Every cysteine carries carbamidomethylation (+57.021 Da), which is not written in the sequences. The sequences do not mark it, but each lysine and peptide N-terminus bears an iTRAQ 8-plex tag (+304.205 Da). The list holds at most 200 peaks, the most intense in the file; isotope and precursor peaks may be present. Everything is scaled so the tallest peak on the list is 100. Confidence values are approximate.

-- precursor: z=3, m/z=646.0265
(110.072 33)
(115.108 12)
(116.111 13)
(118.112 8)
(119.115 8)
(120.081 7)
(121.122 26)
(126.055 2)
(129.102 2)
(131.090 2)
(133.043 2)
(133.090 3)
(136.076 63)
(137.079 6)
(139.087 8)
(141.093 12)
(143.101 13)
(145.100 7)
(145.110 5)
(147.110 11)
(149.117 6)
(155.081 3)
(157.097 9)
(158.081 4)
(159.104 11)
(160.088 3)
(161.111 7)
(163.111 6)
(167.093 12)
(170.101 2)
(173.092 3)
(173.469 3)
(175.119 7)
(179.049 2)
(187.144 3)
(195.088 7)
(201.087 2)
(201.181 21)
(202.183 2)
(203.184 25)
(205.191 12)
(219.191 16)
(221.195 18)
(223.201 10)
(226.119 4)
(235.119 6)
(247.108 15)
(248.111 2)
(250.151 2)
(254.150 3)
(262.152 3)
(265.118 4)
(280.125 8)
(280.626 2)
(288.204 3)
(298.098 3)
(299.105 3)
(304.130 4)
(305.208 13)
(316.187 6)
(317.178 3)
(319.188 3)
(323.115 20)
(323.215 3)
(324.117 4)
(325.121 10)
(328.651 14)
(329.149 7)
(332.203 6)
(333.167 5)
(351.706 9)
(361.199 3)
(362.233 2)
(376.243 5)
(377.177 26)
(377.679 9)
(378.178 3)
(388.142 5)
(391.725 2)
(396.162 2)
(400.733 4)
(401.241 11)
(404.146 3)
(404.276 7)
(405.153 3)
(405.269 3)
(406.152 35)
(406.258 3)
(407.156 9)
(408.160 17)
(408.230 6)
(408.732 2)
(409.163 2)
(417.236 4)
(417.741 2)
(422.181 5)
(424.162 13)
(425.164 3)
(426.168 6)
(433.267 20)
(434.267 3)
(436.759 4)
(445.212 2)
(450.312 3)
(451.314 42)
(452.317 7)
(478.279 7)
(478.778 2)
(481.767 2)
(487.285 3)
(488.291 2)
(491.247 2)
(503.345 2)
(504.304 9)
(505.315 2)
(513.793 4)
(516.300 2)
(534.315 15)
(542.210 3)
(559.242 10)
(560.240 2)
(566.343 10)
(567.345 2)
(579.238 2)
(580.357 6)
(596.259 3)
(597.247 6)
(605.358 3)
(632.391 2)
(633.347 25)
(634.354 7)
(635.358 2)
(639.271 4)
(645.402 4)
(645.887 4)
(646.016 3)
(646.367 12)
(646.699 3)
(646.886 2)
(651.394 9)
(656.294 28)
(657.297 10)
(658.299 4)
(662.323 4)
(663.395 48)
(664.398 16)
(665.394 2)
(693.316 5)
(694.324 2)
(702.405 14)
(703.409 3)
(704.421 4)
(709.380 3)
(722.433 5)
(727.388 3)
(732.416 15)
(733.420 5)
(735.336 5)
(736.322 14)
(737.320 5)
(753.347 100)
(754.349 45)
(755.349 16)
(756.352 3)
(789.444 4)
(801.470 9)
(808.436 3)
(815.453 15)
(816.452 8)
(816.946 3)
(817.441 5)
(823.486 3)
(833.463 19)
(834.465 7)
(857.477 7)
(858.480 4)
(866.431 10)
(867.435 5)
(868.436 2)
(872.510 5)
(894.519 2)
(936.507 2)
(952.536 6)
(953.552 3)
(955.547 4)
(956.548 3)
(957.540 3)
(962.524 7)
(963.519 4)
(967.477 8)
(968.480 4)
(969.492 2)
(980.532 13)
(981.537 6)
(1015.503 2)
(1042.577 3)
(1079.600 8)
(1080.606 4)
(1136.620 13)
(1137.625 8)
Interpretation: QAEVTFVGHPDK
Probability: 99%
Modifications: only the fixed ones
Monoisotopic mass: 1935.0675 Da
Bond coverage: 11 of 11
Fragment annotation: 451.314 -> y1, 566.343 -> y2, 663.395 -> y3, 332.203 -> y3^2, 400.733 -> y4^2, 857.477 -> y5, 433.267 -> b1, 504.304 -> b2, 633.347 -> b3, 732.416 -> b4, 833.463 -> b5, 980.532 -> b6, 1079.600 -> b7, 1136.620 -> b8, 391.725 -> y4-H2O^2, 487.285 -> b2-NH3, 815.453 -> b5-H2O, 962.524 -> b6-H2O, 605.358 -> a3, 704.421 -> a4, 952.536 -> a6, 110.072 -> imm(H), 115.108 -> reporter ion, 116.111 -> reporter ion, 118.112 -> reporter ion, 119.115 -> reporter ion, 121.122 -> reporter ion, 434.267 -> b1 M+1, 452.317 -> y1 M+1, 567.345 -> y2 M+1, 634.354 -> b3 M+1, 635.358 -> b3 M+2, 664.398 -> y3 M+1, 733.420 -> b4 M+1, 816.452 -> b5-H2O M+1, 834.465 -> b5 M+1, 858.480 -> y5 M+1, 963.519 -> b6-H2O M+1, 981.537 -> b6 M+1, 1080.606 -> b7 M+1, 1137.625 -> b8 M+1

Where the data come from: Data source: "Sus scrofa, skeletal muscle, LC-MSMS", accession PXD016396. The sample material stems from Sus scrofa domesticus. Recorded for this sample: run type: fraction series; strain: Duroc x Landrace x Large White crossbred; material: longissimus dorsi skeletal muscle; multiplexed diets: control (1.31% lysine), lysine deficiency (0.83% lysine), lysine rescue, pooled reference; fraction: 10. Cleaved with trypsin. Peptides were fragmented with HCD and the spectra were recorded on Orbitrap Fusion.